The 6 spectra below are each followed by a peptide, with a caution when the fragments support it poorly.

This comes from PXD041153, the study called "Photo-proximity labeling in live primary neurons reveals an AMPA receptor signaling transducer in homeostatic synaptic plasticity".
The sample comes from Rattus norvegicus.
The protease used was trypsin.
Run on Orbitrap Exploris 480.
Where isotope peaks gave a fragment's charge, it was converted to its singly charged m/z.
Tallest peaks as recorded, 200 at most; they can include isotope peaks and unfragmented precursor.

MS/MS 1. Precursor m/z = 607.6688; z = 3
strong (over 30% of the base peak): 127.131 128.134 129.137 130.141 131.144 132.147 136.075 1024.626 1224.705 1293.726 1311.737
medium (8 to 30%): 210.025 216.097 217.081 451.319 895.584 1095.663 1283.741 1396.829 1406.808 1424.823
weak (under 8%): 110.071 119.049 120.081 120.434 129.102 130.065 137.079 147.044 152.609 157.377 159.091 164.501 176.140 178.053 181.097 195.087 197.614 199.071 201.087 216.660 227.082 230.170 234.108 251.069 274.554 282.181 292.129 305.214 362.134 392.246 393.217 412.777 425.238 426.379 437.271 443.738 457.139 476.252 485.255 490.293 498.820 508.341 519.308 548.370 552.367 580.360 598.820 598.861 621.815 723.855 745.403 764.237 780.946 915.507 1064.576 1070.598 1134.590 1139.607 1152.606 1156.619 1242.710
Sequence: (+304.21)-SK(+304.21)AEAESLYQS, secure, 99%
Precursor mass error: +1.8 ppm | Explained intensity: 82% | Backbone bonds with an ion: 9 of 10 | Protein: Keratin, type II cytoskeletal 1 (KRT1, P04264) | Protein's organism: Homo sapiens | Cleavage: one end was not made by the enzyme | Residues the ladder does not order: Q10-S11
Labelled peaks: 234.108 [y2+] | 392.246 [b1+] | 412.777 [b2++] | 895.584 [b3+] | 1024.626 [b4+] | 1095.663 [b5+] | 1224.705 [b6+] | 1311.737 [b7+] | 1424.823 [b8+] | 216.097 [y2-H2O+] | 217.081 [y2-NH3+] | 1293.726 [b7-H2O+] | 1406.808 [b8-H2O+] | 1283.741 [a7+] | 1396.829 [a8+] | 201.087 [internal AE] | 292.129 [internal YQ] | 136.075 [imm. Y] | 305.214 [intact tag] | 127.131 [reporter ion] | 128.134 [reporter ion] | 129.137 [reporter ion] | 130.141 [reporter ion] | 131.144 [reporter ion] | 132.147 [reporter ion] | 137.079 [imm. Y isotope]

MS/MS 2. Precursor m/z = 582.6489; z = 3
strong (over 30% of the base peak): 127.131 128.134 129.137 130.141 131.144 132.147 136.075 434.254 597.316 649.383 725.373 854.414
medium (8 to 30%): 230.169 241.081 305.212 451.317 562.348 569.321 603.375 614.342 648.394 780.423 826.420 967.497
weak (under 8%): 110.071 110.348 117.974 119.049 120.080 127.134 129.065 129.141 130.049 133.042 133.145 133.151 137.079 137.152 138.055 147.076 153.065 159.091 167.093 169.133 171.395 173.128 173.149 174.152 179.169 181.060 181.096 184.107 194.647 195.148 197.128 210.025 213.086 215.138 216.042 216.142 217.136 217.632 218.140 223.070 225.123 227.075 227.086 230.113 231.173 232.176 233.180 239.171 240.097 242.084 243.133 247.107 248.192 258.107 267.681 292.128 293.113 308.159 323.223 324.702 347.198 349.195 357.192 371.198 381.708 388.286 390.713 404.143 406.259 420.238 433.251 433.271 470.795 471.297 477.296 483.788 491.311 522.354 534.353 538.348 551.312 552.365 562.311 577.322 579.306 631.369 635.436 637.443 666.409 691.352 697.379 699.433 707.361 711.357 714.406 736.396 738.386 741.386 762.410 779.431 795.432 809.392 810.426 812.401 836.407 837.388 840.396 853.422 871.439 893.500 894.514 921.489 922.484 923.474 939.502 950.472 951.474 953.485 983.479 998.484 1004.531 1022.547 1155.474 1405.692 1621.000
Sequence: (+304.21)-EYQELMNT(-18.01)K(+304.21), probable, 90%
Precursor mass error: -3.8 ppm | Explained intensity: 76% | Backbone bonds with an ion: 8 of 8 | Residues the ladder does not order: none
Labelled peaks: 451.317 [y1+] | 534.353 [y2+] | 267.681 [y2++] | 648.394 [y3+] | 324.702 [y3++] | 779.431 [y4+] | 434.254 [b1+] | 597.316 [b2+] | 725.373 [b3+] | 854.414 [b4+] | 967.497 [b5+] | 631.369 [y3-NH3+] | 762.410 [y4-NH3+] | 381.708 [y4-NH3++] | 1004.531 [y6-NH3+] | 579.306 [b2-H2O+] | 707.361 [b3-H2O+] | 836.407 [b4-H2O+] | 837.388 [b4-NH3+] | 950.472 [b5-NH3+] | 406.259 [a1+] | 569.321 [a2+] | 697.379 [a3+] | 826.420 [a4+] | 939.502 [a5+] | 215.138 [internal EL-CO] | 225.123 [internal EL-H2O] | 230.113 [internal QE-CO] | 240.097 [internal QE-H2O] | 243.133 [internal EL] | 258.107 [internal QE] | 292.128 [internal YQ] | 136.075 [imm. Y] | 305.212 [intact tag] | 127.131 [reporter ion] | 127.134 [reporter ion] | 128.134 [reporter ion] | 129.137 [reporter ion] | 129.141 [reporter ion] | 130.141 [reporter ion] | 131.144 [reporter ion] | 132.147 [reporter ion] | 133.145 [reporter ion] | 133.151 [reporter ion] | 137.079 [imm. Y isotope] | 216.142 [internal EL-CO isotope] | 951.474 [b5-NH3+ isotope]

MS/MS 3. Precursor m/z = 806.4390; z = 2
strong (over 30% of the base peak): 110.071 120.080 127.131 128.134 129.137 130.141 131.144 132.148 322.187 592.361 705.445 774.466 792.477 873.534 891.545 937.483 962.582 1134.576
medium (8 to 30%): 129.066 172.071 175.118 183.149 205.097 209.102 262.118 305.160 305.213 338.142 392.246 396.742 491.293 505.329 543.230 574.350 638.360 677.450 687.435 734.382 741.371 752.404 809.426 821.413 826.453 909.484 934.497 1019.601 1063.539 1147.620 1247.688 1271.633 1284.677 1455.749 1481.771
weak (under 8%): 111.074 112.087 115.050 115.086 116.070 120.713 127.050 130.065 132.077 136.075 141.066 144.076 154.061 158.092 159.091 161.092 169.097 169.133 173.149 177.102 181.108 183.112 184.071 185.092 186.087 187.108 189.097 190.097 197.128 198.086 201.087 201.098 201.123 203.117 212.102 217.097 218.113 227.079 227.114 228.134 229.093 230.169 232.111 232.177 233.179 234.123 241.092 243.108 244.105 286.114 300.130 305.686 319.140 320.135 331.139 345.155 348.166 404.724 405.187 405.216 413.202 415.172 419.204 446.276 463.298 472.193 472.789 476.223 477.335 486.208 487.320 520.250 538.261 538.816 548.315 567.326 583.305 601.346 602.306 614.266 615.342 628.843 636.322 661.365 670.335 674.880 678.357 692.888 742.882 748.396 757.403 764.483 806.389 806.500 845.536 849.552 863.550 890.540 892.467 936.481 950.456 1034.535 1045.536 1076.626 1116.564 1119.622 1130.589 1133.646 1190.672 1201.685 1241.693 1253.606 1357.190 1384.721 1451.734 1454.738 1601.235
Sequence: (+304.21)-SISISVAGGGGGFGAA, secure, 99%
Precursor mass error: +2.8 ppm | Explained intensity: 55% | Backbone bonds with an ion: 14 of 15 | Protein: Keratin, type II cytoskeletal 2 epidermal (KRT2, P35908) | Protein's organism: Homo sapiens | Cleavage: one end was not made by the enzyme | Residues the ladder does not order: none
Labelled peaks: 161.092 [y2+] | 218.113 [y3+] | 392.246 [b1+] | 505.329 [b2+] | 592.361 [b3+] | 705.445 [b4+] | 792.477 [b5+] | 891.545 [b6+] | 962.582 [b7+] | 1019.601 [b8+] | 1076.626 [b9+] | 1133.646 [b10+] | 1190.672 [b11+] | 1247.688 [b12+] | 487.320 [b2-H2O+] | 574.350 [b3-H2O+] | 687.435 [b4-H2O+] | 774.466 [b5-H2O+] | 873.534 [b6-H2O+] | 477.335 [a2+] | 677.450 [a4+] | 764.483 [a5+] | 863.550 [a6+] | 172.071 [internal GGG] | 186.087 [internal AGG] | 228.134 [internal VAG] | 229.093 [internal GGGG] | 243.108 [internal AGGG] | 262.118 [internal GGF] | 319.140 [internal GGGF] | 120.080 [imm. F] | 305.213 [intact tag] | 127.131 [reporter ion] | 128.134 [reporter ion] | 129.137 [reporter ion] | 130.141 [reporter ion] | 131.144 [reporter ion] | 132.148 [reporter ion]

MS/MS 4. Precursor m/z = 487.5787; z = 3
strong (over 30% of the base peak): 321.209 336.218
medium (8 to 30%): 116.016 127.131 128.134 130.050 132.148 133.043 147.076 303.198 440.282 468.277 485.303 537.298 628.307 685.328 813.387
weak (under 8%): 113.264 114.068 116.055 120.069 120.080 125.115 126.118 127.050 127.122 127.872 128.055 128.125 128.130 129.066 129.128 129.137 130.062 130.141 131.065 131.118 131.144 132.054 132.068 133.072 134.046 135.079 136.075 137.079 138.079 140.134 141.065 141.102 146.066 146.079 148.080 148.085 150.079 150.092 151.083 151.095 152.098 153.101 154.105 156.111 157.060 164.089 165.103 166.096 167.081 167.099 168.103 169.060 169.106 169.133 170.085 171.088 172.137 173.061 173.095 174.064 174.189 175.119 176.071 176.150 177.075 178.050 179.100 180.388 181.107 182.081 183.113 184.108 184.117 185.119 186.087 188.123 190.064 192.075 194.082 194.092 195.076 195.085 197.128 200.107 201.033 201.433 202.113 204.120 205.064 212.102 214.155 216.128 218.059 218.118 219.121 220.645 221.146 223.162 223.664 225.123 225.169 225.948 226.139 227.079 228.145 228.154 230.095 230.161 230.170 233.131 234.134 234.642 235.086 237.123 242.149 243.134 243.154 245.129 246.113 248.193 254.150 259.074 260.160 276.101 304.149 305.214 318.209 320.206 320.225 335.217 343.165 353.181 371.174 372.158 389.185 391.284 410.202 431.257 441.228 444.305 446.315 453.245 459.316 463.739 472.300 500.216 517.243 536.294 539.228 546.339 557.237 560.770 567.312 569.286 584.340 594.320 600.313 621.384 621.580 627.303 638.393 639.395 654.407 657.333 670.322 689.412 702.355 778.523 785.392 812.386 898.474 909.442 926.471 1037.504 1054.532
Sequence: (+304.21)-YC(+57.02)GQLQM(+15.99)IQ, secure, 99%
Precursor mass error: +1.3 ppm | Explained intensity: 38% | Backbone bonds with an ion: 8 of 8 | Protein: Keratin, type I cytoskeletal 9 (KRT9, P35527) | Protein's organism: Homo sapiens | Cleavage: one end was not made by the enzyme | Residues the ladder does not order: none
Labelled peaks: 147.076 [y1+] | 260.160 [y2+] | 468.277 [b1+] | 628.307 [b2+] | 685.328 [b3+] | 813.387 [b4+] | 926.471 [b5+] | 1054.532 [b6+] | 129.066 [y1-H2O+] | 242.149 [y2-H2O+] | 243.134 [y2-NH3+] | 389.185 [y3-H2O+] | 517.243 [y4-H2O+] | 584.340 [y5-CH4SO+] | 909.442 [b5-NH3+] | 1037.504 [b6-NH3+] | 440.282 [a1+] | 600.313 [a2+] | 657.333 [a3+] | 785.392 [a4+] | 898.474 [a5+] | 133.043 [imm. C(cam)] | 136.075 [imm. Y] | 305.214 [intact tag] | 126.118 [reporter ion] | 127.122 [reporter ion] | 127.131 [reporter ion] | 128.125 [reporter ion] | 128.130 [reporter ion] | 128.134 [reporter ion] | 129.128 [reporter ion] | 129.137 [reporter ion] | 130.141 [reporter ion] | 131.144 [reporter ion] | 132.148 [reporter ion] | 134.046 [imm. C(cam) isotope] | 137.079 [imm. Y isotope] | 148.080 [y1+ isotope] | 243.154 [y2-H2O+ isotope]

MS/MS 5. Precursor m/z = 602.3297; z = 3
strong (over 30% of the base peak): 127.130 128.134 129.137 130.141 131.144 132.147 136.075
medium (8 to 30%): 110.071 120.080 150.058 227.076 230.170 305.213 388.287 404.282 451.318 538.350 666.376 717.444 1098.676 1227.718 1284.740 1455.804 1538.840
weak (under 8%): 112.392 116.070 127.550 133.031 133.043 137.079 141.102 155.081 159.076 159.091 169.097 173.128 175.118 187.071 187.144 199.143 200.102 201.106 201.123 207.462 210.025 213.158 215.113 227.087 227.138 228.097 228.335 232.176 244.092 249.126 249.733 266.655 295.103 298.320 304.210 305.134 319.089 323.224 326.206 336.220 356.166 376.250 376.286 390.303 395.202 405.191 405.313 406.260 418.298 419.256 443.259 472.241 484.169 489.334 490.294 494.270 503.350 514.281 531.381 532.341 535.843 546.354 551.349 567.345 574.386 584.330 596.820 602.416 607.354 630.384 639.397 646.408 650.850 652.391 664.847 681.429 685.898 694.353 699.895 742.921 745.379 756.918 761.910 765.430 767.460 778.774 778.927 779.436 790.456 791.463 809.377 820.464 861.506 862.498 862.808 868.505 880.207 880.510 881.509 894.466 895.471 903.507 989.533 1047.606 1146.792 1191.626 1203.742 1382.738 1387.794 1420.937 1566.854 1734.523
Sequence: (+304.21)-VFDK(+304.21)EGNGTVM, secure, 99%
Precursor mass error: -0.7 ppm | Explained intensity: 62% | Backbone bonds with an ion: 10 of 10 | Cleavage: one end was not made by the enzyme | Residues the ladder does not order: none
Labelled peaks: 150.058 [y1+] | 249.126 [y2+] | 404.282 [b1+] | 551.349 [b2+] | 666.376 [b3+] | 1098.676 [b4+] | 1227.718 [b5+] | 1284.740 [b6+] | 699.895 [b7++] | 1455.804 [b8+] | 778.927 [b9++] | 1538.840 [b9-H2O+] | 376.286 [a1+] | 120.080 [imm. F] | 305.213 [intact tag] | 127.130 [reporter ion] | 128.134 [reporter ion] | 129.137 [reporter ion] | 130.141 [reporter ion] | 131.144 [reporter ion] | 132.147 [reporter ion]

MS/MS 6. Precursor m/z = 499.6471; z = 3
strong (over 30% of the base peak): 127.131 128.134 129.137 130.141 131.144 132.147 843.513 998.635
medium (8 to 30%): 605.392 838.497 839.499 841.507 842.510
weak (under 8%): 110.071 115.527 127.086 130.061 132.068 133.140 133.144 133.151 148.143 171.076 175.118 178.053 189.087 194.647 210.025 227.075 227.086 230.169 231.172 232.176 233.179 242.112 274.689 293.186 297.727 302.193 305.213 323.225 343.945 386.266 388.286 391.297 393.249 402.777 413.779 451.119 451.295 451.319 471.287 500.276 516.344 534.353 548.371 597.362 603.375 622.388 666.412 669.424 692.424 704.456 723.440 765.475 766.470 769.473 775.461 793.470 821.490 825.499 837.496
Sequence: K(+304.21)TSATVGPK(+304.21), favoured, 75% / (+304.21)-KTSATVGPK(+304.21), outside chance, 10%
The doubt is over which residue is modified.
Protein: Histone H2A (H2ax, A0ABK0LP96) | Protein's organism: Rattus norvegicus
Labelled peaks for the first candidate: 451.319 [y1+] | 548.371 [y2+] | 274.689 [y2++] | 605.392 [y3+] | 704.456 [y4+] | 534.353 [b2+] | 692.424 [b4+] | 793.470 [b5+] | 516.344 [b2-H2O+] | 603.375 [b3-H2O+] | 302.193 [b3-H2O++] | 775.461 [b5-H2O+] | 765.475 [a5+] | 305.213 [intact tag] | 127.131 [reporter ion] | 128.134 [reporter ion] | 129.137 [reporter ion] | 130.141 [reporter ion] | 131.144 [reporter ion] | 132.147 [reporter ion] | 133.140 [reporter ion] | 133.144 [reporter ion] | 133.151 [reporter ion]